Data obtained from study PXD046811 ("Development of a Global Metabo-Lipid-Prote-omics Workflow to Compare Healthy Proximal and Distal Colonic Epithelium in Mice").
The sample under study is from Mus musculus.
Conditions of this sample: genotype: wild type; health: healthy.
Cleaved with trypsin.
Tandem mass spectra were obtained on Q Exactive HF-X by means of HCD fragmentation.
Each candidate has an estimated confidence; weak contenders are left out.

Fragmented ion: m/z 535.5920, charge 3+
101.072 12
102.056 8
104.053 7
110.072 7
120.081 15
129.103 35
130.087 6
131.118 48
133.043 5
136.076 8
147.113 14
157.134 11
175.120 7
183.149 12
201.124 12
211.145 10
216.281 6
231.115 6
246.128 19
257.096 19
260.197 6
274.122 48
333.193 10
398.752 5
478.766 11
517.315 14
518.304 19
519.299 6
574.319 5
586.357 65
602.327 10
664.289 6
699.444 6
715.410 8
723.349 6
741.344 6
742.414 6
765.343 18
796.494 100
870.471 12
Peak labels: y1 +K (147.113); y2 +W (333.193); y5 +TDD (664.289); y6 +T (765.343); y1-H2O (129.103); y1-NH3 (130.087); b6-H2O (723.349); immonium Q (101.072); immonium F (120.081); immonium Y (136.076)
Top hit: KFSYQSVTTDDWK
Chance of being right: 90%
Runners-up: -
Formula: C73H105N17O24 | Backbone bonds with an ion: 4 of 12 | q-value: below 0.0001 | Protein match: Leukotriene A-4 hydrolase (Lta4h, P24527) | Location: 414-426 | Species: Mus musculus | Observed mass: 1603.754 Da